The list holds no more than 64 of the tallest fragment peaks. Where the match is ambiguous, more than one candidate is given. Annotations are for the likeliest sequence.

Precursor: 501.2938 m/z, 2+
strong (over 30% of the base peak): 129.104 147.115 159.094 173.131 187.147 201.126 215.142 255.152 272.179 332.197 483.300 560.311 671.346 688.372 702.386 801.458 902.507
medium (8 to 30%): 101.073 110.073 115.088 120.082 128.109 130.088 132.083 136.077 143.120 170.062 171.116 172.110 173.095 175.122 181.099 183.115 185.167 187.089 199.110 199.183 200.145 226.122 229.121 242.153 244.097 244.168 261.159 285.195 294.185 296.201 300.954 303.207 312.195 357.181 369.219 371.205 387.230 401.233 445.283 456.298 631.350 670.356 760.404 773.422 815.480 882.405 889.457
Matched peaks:
mz,ion
147.115,y1 +K
261.159,y2 +N
332.197,y3 +A
445.283,y4 +I
560.311,y5 +D
688.372,y6 +Q
801.458,y7 +I
401.233,y7++
902.507,y8 +T
201.126,b2 +VT
129.104,y1-H2O
130.088,y1-NH3
670.356,y6-H2O
671.346,y6-NH3
183.115,b2-H2O
296.201,b3-H2O
173.131,a2
187.147,TI-CO internal
215.142,TI internal
229.121,DI internal
242.153,IQ internal
244.097,QD internal
357.181,IQD internal
101.073,imm(Q)
Peptide call: VTIQDIANK 0.99
Modifications: none; Formula: C43H76N12O15; Theoretical neutral mass: 1000.5553 Da; Mass error: +17.7 ppm; Backbone bonds with an ion: 8 of 8; Taxon: Leuconostoc gasicomitatum; Neutral mass: 1000.573 Da; Order not fixed by the main ion series: none

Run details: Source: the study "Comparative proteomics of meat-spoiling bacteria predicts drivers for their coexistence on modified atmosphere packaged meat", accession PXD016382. Experimental condition: material: bacterial cells; medium: meat simulation medium; time: exponential growth phase. Cleaved with trypsin. The mass spectrometer used was Q Exactive HF-X, with HCD as the fragmentation method.